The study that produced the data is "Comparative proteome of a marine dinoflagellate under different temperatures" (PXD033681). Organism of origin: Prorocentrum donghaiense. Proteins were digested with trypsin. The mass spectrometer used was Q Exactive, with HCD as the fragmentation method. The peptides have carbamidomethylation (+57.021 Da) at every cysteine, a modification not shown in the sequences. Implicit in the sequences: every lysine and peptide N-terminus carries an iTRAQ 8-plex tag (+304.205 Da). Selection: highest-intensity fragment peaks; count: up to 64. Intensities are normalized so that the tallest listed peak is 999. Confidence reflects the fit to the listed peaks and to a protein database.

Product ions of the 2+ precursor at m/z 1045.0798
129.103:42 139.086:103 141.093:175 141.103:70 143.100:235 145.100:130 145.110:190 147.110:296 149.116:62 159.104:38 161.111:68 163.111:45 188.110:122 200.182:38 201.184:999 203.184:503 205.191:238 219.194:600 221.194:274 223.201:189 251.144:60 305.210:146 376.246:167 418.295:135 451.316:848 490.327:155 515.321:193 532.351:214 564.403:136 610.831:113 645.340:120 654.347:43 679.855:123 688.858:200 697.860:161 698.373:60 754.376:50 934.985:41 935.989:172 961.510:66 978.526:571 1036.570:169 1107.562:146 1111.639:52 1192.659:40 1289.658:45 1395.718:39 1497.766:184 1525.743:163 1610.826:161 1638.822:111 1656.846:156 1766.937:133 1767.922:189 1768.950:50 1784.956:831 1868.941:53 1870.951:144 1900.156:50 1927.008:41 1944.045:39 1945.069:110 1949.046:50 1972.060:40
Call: ARPFSDELSSMIK
Match confidence: confident
Chemical formula: C78[13C]14H153N23[15N]2O27S; Theoretical neutral mass: 2088.1499 Da; Share of listed intensity explained: 35%; Bonds covered: 9 of 12; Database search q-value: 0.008; Observed mass: 2088.145 Da
Peak assignments: 305.21 -> cleaved tag | 376.25 -> b1 | 451.32 -> y1 | 515.32 -> b2-NH3 | 532.35 -> b2 | 564.40 -> y2 | 610.83 -> b8++ | 645.34 -> b9-H2O++ | 654.35 -> b9++ | 688.86 -> b10-H2O++ | 697.86 -> b10++ | 754.38 -> b11-H2O++ | 961.51 -> b6-NH3 | 978.53 -> b6 | 1036.57 -> parent-NH3++ | 1107.56 -> b7 | 1111.64 -> y7 | 1289.66 -> b9-H2O | 1497.77 -> a11 | 1525.74 -> b11 | 1638.82 -> b12